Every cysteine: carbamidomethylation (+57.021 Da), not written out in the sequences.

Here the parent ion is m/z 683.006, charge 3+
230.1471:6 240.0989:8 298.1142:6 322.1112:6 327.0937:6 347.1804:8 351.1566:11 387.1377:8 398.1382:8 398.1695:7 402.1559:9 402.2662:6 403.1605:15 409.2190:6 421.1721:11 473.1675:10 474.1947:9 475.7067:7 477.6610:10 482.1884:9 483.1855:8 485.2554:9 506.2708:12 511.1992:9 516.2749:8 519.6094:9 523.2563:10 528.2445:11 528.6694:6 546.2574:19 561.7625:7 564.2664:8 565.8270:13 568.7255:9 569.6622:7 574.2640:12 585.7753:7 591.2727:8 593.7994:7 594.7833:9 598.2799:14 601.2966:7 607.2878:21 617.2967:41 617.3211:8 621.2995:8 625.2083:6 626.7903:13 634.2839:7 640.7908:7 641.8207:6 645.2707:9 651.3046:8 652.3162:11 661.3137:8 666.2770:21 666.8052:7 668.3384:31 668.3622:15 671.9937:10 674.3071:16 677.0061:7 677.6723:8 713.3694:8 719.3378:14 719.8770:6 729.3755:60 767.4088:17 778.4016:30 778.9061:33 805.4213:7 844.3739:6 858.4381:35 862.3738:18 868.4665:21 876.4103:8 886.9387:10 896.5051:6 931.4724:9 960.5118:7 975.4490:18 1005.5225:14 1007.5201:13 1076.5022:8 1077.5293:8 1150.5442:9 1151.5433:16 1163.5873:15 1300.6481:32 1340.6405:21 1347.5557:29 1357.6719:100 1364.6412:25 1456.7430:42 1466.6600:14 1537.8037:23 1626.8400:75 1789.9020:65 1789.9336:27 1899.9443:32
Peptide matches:
#1 EQYAVVGHSAHTVQLHDR (near certain)
Chemical formula: C88H135N29O28; Calculated mass: 2046.0031 Da; Backbone bonds with an ion: 11 of 17; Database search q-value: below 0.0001; Source protein: Attractin-like isoform X1 (LOC113112894, A0A6P6QM44)
Matched peaks: {"240.0989": "b(2)-H2O", "403.1605": "b(3)-H2O", "409.2190": "int. AHTV", "421.1721": "b(3)", "474.1947": "b(4)-H2O", "523.2563": "y(4)-NH3", "591.2727": "b(5)", "641.8207": "y(11)-H2O²⁺", "668.3384": "y(5)", "677.0061": "parent-H2O³⁺", "719.8770": "y(13)-H2O²⁺", "767.4088": "y(6)", "778.4016": "y(14)²⁺", "778.9061": "y(14)²⁺ 13C", "805.4213": "y(15)-NH3²⁺", "868.4665": "y(7)", "886.9387": "y(16)-NH3²⁺", "1005.5225": "y(8)", "1163.5873": "y(10)", "1300.6481": "y(11)", "1340.6405": "y(12)-NH3", "1357.6719": "y(12)", "1456.7430": "y(13)", "1537.8037": "y(14)-H2O", "1626.8400": "y(15)", "1789.9020": "y(16)", "1899.9443": "y(17)-H2O"}

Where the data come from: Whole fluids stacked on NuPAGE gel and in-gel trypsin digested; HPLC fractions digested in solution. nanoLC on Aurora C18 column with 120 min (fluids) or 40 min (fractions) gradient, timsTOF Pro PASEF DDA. The proteins underwent trypsin digestion. Run on timsTOF Pro.